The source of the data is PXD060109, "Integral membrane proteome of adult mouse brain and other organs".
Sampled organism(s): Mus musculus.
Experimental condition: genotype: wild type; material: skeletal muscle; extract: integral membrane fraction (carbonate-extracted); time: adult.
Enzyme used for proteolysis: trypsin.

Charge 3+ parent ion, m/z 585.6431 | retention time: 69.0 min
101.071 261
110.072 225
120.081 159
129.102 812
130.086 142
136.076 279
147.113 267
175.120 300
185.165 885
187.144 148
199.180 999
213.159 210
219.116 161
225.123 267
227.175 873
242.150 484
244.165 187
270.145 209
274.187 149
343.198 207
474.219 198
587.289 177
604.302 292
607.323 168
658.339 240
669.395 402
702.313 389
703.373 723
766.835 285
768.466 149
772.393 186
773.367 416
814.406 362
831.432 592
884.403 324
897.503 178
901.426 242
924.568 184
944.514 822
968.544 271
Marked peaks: 185.17 (a2); 129.10 (y1-H2O); 669.40 (y6); 968.54 (y9); 147.11 (y1); 213.16 (b2); 244.17 (y2); 897.50 (y8); 768.47 (y7); 130.09 (y1-NH3)
Rank 1: LVDSDGSLAEVPKEAPK 90%
Mods: none
Elemental formula: C76H127N19O28
Calculated mass: 1753.9098 Da
Intensity explained: 25%
Bonds covered: 7 of 16
Taxon: Mus musculus
Precursor neutral mass: 1753.907 Da
Residues the ladder does not order: L1-V2, D3-L8, P12-A15